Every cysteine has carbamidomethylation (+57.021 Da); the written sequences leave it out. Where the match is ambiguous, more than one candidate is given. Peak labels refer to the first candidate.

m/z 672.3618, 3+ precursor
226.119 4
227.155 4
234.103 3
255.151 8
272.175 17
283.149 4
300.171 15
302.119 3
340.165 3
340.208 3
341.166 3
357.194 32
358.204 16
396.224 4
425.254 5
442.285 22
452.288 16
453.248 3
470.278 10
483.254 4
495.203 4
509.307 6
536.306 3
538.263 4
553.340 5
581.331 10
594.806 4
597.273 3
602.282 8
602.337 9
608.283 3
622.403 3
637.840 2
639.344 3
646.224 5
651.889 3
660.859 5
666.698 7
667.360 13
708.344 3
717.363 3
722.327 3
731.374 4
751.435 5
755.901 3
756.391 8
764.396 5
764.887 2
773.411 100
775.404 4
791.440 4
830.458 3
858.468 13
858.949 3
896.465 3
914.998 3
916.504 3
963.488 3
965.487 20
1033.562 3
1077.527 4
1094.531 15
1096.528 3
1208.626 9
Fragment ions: 773.41 (y13^2+), 357.19 (b3), 442.29 (a4), 965.49 (y8), 272.18 (a2), 452.29 (int. IPQL), 358.20 (y3), 1094.53 (y9), 300.17 (b2), 858.47 (y15^2+), 581.33 (int. PQLIQ(deam)), 470.28 (b4), 602.34 (y5), 666.70 (prec-17^3+), 660.86 (y11^2+), 764.40 (b13-17^2+), 483.25 (y8^2+), 495.20 (int. PHEM), 791.44 (b7-17), 396.22 (int. GIPQ), 731.37 (y6), 226.12 (int. PQ), 722.33 (int. PHEMIN), 915.00 (y16^2+), 608.28 (int. PHEMI), 1033.56 (b9-17), 764.89 (y13-17^2+)
Hits:
* WLGIPQLIQ(deam)PHEMINPK (near certain, 99%)
Elemental formula: C94H147N23O24S; Calculated mass: 2014.0710 Da; Mass error: -3.7 ppm; Explained intensity: 69%; Bond coverage: 10 of 16

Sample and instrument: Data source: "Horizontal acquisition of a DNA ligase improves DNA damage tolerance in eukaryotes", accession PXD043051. Sample from Adineta vaga. Sample conditions: material: whole animal soluble protein extract. Digestion protease: trypsin. The peptides were measured on timsTOF Pro.